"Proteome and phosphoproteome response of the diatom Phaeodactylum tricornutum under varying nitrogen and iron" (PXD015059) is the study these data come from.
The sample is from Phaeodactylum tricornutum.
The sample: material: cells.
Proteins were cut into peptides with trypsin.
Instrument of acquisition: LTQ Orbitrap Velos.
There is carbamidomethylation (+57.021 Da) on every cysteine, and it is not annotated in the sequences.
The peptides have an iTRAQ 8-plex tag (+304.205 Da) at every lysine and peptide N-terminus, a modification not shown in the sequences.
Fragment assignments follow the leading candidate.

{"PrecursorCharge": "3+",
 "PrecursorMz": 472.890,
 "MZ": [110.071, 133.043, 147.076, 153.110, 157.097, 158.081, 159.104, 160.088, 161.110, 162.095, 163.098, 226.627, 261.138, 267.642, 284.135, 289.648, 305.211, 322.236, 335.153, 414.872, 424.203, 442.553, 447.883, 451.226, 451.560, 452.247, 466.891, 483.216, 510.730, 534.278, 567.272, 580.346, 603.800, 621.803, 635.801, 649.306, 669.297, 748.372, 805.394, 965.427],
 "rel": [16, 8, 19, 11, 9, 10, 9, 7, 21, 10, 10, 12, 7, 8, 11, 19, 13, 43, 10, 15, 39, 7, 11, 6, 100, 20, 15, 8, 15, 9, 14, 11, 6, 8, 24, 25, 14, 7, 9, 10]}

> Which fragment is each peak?
110.071 immonium H; 133.043 immonium C(cam); 147.076 y2+; 267.642 y5++; 284.135 y3+; 305.211 intact tag; 451.560 precursor-CH4SO+++; 452.247 b1+; 466.891 precursor-H2O+++; 483.216 y9++; 510.730 b6++; 534.278 y5+; 567.272 b7++; 635.801 b8++; 649.306 y6+; 669.297 b3+; 748.372 y7+; 805.394 y8+; 965.427 y9+

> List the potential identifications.
M(+15.99)CGVDHIHAG
Probability: 99%

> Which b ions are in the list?
b1, b3, b6, b7 and b8.

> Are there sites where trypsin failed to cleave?
None.